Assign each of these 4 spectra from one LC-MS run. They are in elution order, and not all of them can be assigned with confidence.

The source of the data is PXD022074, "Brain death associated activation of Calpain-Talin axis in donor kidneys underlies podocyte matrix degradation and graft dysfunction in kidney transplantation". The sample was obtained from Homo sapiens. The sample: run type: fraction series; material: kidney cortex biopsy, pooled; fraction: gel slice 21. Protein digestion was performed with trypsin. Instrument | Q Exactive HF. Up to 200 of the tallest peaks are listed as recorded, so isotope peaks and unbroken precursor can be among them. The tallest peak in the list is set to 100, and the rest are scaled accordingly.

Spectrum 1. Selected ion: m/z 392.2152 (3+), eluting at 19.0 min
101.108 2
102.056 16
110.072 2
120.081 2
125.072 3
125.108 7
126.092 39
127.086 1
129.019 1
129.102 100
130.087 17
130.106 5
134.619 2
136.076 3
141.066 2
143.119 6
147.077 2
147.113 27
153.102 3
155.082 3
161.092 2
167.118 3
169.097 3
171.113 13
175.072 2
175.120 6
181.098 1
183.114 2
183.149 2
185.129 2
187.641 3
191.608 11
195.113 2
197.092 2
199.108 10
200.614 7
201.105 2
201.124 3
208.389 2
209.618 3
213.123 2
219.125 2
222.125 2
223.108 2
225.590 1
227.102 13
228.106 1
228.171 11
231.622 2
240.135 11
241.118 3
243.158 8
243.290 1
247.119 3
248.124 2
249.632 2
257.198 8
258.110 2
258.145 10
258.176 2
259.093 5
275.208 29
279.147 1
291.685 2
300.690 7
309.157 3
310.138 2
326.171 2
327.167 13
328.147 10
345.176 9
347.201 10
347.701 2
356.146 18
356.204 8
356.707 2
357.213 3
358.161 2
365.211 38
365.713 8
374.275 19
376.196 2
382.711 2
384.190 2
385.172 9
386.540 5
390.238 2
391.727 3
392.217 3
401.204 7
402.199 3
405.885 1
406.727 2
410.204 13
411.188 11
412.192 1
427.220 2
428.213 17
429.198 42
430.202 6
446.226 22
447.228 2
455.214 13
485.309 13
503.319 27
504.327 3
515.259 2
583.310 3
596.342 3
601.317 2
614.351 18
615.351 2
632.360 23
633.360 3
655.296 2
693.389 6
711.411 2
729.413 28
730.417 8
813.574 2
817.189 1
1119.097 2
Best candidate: [+42.0106]-KSSTPEEVKK (high, 90%)
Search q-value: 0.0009
Protein: Cofilin-1 (CFL1, P23528)
Species: Homo sapiens
Labelled peaks: 147.113 [y1 +K] | 275.208 [y2 +K] | 374.275 [y3 +V] | 187.641 [y3 2+] | 503.319 [y4 +E] | 632.360 [y5 +E] | 729.413 [y6 +P] | 365.211 [y6 2+] | 171.113 [b1 +[+42.0106]-K] | 258.145 [b2 +S] | 345.176 [b3 +S] | 446.226 [b4 +T] | 129.102 [y1-H2O] | 130.087 [y1-NH3] | 257.198 [y2-H2O] | 485.309 [y4-H2O] | 243.158 [y4-H2O 2+] | 614.351 [y5-H2O] | 711.411 [y6-H2O] | 356.204 [y6-H2O 2+] | 406.727 [y7-H2O 2+] | 240.135 [b2-H2O] | 241.118 [b2-NH3] | 327.167 [b3-H2O] | 328.147 [b3-NH3] | 428.213 [b4-H2O] | 429.198 [b4-NH3] | 655.296 [b6-NH3] | 143.119 [a1] | 386.540 [p-NH3 3+] | 392.217 [p 3+] | 147.077 [internal SS-CO] | 175.072 [internal SS] | 181.098 [internal TP-H2O] | 199.108 [internal TP] | 227.102 [internal PE] | 228.171 [internal VK] | 259.093 [internal EE] | 356.146 [internal PEE] | 357.213 [internal EVK] | 358.161 [internal EEV] | 455.214 [internal PEEV] | 583.310 [internal PEEVK] | 101.108 [immonium K] | 102.056 [immonium E] | 130.106 [y1-H2O M+1] | 228.106 [internal PE M+1] | 356.707 [y6-H2O 2+ M+1] | 365.713 [y6 2+ M+1] | 430.202 [b4-NH3 M+1] | 447.228 [b4 M+1] | 504.327 [y4 M+1] | 615.351 [y5-H2O M+1] | 633.360 [y5 M+1] | 730.417 [y6 M+1]

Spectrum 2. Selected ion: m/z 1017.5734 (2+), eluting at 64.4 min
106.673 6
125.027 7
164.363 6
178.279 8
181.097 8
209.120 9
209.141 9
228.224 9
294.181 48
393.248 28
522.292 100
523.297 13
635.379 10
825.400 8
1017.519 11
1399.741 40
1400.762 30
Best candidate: [+26.0157]-PGIVELPTLEELKVDEVK (low, 40%)
Labelled peaks: 181.097 [b2 +[+26.0157]-PG] | 294.181 [b3 +I] | 393.248 [b4 +V] | 522.292 [b5 +E] | 635.379 [b6 +L] | 523.297 [b5 M+1]

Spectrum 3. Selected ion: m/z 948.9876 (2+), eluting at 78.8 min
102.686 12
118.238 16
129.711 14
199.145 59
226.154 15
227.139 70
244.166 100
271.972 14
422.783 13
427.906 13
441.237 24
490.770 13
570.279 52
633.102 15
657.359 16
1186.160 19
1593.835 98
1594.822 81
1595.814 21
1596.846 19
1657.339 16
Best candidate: [+42.0106]-ALVDELEWEIAQVDPK (low, 40%)
Labelled peaks: 244.166 [y2 +PK] | 657.359 [y6] | 227.139 [b2 +[+42.0106]-AL] | 441.237 [b4 +VD] | 570.279 [b5 +E] | 226.154 [y2-H2O] | 199.145 [a2]

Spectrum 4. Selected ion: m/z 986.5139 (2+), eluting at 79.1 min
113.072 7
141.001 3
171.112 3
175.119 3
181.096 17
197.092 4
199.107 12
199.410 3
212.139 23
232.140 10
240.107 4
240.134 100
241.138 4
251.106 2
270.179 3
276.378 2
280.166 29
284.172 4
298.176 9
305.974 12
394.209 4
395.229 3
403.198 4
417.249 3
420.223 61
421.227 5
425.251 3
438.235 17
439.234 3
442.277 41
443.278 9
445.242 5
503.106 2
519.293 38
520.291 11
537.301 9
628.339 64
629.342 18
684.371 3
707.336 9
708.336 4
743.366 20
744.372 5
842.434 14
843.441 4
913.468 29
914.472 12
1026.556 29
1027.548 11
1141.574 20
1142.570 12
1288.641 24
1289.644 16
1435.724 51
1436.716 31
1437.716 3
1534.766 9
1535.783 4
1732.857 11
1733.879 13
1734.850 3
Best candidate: [+26.0157]-VNPTVFFDIAVDGEPLGR (high, 90%)
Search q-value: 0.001
Protein: Peptidyl-prolyl cis-trans isomerase A (PPIA, P62937)
Species: Homo sapiens
Labelled peaks: 175.119 [y1 +R] | 232.140 [y2 +G] | 442.277 [y4 +PL] | 628.339 [y6 +GE] | 743.366 [y7 +D] | 842.434 [y8 +V] | 913.468 [y9 +A] | 1026.556 [y10 +I] | 1141.574 [y11 +D] | 1288.641 [y12 +F] | 1435.724 [y13 +F] | 1534.766 [y14 +V] | 1732.857 [y16 +PT] | 240.134 [b2 +[+26.0157]-VN] | 438.235 [b4 +PT] | 537.301 [b5 +V] | 684.371 [b6 +F] | 425.251 [y4-NH3] | 420.223 [b4-H2O] | 519.293 [b5-H2O] | 212.139 [a2] | 171.112 [internal AV] | 181.096 [internal PT-H2O] | 199.107 [internal PT] | 280.166 [internal PTV-H2O] | 298.176 [internal PTV] | 394.209 [internal VFF] | 445.242 [internal PTVF] | 707.336 [internal PTVFFD] | 241.138 [b2 M+1] | 421.227 [b4-H2O M+1] | 439.234 [b4 M+1] | 443.278 [y4 M+1] | 629.342 [y6 M+1] | 708.336 [internal PTVFFD M+1] | 744.372 [y7 M+1] | 843.441 [y8 M+1] | 914.472 [y9 M+1] | 1142.570 [y11 M+1] | 1289.644 [y12 M+1] | 1436.716 [y13 M+1] | 1437.716 [y13 M+2]